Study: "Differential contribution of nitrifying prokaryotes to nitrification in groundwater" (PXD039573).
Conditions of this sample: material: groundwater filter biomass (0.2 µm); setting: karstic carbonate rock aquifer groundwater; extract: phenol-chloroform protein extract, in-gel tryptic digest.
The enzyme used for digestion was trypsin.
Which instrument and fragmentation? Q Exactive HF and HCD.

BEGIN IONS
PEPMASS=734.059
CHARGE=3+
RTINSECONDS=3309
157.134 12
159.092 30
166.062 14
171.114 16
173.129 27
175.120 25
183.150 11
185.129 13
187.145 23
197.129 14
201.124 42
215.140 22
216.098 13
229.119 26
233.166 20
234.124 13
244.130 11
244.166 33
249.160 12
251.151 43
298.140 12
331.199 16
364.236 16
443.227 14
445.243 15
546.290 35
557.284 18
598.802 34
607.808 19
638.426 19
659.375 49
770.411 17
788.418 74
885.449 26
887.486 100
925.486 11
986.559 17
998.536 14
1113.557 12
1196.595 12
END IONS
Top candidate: IHLKDYDIDTVVEITNSPK
Chance of being right: 0.99
Lower-ranked matches: none in contention
Chemical formula: C98H158N24O33; Monoisotopic mass: 2199.1423 Da; Share of listed intensity explained: 76%; Bond coverage: 13 of 18; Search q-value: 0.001; Observed mass: 2199.155 Da; Order taken from the database: I1-H2, K4-D7, P18-K19
What each peak is: 244.166: y2; 331.199: y3; 445.243: y4; 546.290: y5; 659.375: y6; 788.418: y7; 887.486: y8; 986.559: y9; 251.151: b2; 364.236: b3; 885.449: b7; 443.227: b7^2; 998.536: b8; 1113.557: b9; 557.284: b9^2; 607.808: b10^2; 1196.595: b10-18; 598.802: b10-18^2; 173.129: int(TV-28); 187.145: int(IT-28); 197.129: int(IT-18); 201.124: int(TV); 215.140: int(IT); 216.098: int(TN); 229.119: int(DI); 244.130: int(KD)